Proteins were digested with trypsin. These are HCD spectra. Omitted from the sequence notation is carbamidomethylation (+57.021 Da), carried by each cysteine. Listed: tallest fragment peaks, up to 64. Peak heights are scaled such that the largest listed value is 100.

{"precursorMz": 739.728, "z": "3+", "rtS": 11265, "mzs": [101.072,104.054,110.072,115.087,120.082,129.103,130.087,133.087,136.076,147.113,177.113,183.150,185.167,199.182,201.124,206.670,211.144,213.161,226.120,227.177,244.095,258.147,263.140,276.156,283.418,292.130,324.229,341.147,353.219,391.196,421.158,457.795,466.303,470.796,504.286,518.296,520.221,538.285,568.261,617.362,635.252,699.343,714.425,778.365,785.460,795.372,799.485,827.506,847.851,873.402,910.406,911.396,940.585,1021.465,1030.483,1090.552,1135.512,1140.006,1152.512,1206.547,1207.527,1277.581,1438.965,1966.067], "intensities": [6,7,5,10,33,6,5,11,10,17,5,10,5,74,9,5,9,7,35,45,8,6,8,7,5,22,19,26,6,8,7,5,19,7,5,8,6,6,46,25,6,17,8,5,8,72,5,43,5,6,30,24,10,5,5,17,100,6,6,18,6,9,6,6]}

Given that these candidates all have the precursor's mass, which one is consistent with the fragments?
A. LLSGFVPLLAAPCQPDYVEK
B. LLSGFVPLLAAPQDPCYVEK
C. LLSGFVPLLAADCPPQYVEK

Option B: LLSGFVPLLAAPQDPCYVEK.

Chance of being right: 0.99
Interpreted peaks:
1135.512,y9
199.182,a2
795.372,y6
568.261,y9^2+
227.177,b2
827.506,b8
226.120,internal PQ
120.082,imm(F)
910.406,y7
341.147,y5-NH3^2+
617.362,b6
292.130,internal SGF
466.303,internal PLLAA
324.229,internal PLL
1206.547,y10
147.113,y1
183.150,internal PL-CO
136.076,imm(Y)
940.585,b9
201.124,internal LS
211.144,internal PL
1277.581,y11
518.296,b5
391.196,internal SGFV
244.095,internal QD
263.140,internal YV
714.425,b7
276.156,y2
421.158,internal PCY
353.219,b4-H2O
538.285,y4
101.072,imm(Q)
129.103,y1-H2O
258.147,y2-H2O
520.221,internal PCYV
130.087,y1-NH3